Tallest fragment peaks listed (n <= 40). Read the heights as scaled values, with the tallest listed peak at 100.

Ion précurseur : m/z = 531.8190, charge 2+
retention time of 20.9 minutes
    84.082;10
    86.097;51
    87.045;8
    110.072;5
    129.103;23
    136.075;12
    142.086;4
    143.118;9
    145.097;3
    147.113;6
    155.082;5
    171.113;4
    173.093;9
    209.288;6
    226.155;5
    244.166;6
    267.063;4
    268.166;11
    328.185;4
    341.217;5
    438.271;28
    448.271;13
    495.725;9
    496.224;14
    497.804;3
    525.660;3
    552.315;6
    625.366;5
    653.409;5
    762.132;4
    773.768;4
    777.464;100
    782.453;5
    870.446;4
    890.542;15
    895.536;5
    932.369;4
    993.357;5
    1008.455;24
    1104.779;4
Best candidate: ATLPKNPPPK [0.99]
PTMs: none
Elemental formula: C49H83N13O13
Calculated monoisotopic mass: 1061.6233 Da
Mass error: +0.1 ppm
Matched intensity: 64%
Backbone bonds with an ion: 7 of 9
Species: Homo sapiens
Order not fixed by the main ion series: A1-T2, P4-K5
Annotated peaks: y7 777.464, Imm-L/I 86.097, y4 438.271, y1-H2O 129.103, y8 890.542, b3-H2O 268.166, Imm-K-NH3 84.082, b2 173.093, y5 552.315, y2 244.166, y1 147.113, y3 341.217, y2-H2O 226.155, b6 625.366, b2-H2O 155.082, a2 145.097

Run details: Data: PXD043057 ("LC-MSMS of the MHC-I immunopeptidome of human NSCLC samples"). The sample originates from Homo sapiens. Which protease was used? None; the peptides were measured undigested. Mass spectrometer used: orbitrap.